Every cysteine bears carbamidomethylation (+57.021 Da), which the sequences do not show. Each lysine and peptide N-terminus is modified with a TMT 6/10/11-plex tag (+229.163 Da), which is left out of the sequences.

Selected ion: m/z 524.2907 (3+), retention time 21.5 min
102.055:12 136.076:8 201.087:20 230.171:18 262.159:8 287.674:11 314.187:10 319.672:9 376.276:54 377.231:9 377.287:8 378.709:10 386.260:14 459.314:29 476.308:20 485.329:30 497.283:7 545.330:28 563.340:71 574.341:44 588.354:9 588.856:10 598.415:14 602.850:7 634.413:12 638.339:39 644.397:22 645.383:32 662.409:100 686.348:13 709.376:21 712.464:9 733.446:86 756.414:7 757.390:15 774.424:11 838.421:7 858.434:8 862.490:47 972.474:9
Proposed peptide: FVSVAEADM[+15.9949]K (99%)
Modified residues: oxidation on M9 | Molecular formula: C64[13C]8H117N13[15N]2O21S | Matched intensity: 74% | Organism: Chlamydomonas reinhardtii | Observed mass: 1569.850 Da | Order taken from the database: F1-V2
Explained peaks:
immonium E: 102.055
internal AE: 201.087
intact tag: 230.171
y2 2+: 262.159
y3-CH4SO 2+: 287.674
y3 2+: 319.672
y1: 376.276
y2-CH4SO: 459.314
b2: 476.308
b3-H2O: 545.330
b3: 563.340
y3-CH4SO: 574.341
a4: 634.413
y3: 638.339
b4-H2O: 644.397
b4: 662.409
y4: 709.376
b5: 733.446
y5-CH4SO: 774.424
y5: 838.421
b6: 862.490

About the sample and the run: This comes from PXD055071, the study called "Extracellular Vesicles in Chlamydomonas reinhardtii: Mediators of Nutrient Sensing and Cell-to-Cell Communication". Derived from Chlamydomonas reinhardtii. Experimental condition: material: extracellular vesicles from culture medium. The peptides come from proteins digested with trypsin. MS2 spectra: HCD, acquired on Orbitrap Fusion.